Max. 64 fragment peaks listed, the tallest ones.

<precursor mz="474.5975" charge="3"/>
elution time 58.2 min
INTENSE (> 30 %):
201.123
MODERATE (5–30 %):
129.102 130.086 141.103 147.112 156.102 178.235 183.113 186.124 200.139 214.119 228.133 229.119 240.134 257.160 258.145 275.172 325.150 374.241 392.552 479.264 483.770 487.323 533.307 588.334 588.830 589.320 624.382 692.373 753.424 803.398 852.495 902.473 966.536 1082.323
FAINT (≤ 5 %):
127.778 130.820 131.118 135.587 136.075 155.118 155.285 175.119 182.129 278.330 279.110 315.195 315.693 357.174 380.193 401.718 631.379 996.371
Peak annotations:
ion	m/z
a2	201.123
y6	753.424
int(QV-CO)	200.139
y2-NH3	258.145
y1-H2O	129.102
b2	229.119
y9^2	533.307
y8	966.536
y10-NH3^2	588.830
y5	624.382
y1	147.112
int(VN-CO)	186.124
y1-NH3	130.086
y2	275.172
y2-H2O	257.160
y8^2	483.770
int(QV)	228.133
y4	487.323
int(VEHL)	479.264
y7	852.495
y10-H2O^2	588.334
int(VN)	214.119
y3	374.241
int(EHL)	380.193
b3	357.174
Plausible peptides:
  DLQVNVEHLVQK	secure
Modifications: none
Molecular formula: C62H104N18O20
Share of listed intensity explained: 67%
Source protein: ATP-dependent 6-phosphofructokinase, muscle type (Pfkm, P47857)
Residues: 604-615
Taxon: Mus musculus
Observed mass: 1420.771 Da

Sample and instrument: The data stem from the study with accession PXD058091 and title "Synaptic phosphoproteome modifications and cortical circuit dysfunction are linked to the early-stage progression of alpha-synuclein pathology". The sample was sourced from Mus musculus. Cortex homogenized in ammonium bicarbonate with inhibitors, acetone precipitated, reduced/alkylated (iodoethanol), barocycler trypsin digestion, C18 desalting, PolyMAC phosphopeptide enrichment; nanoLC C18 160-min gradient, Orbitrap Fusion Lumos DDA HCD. Sample conditions: strain: C57; material: sensorimotor cortex homogenate; treatment: monomeric alpha-synuclein (control); time: 3 months post-injection; extract: phosphopeptide enrichment (PolyMAC). Digestion protease: trypsin. MS/MS on Orbitrap Fusion Lumos, fragmentation by HCD.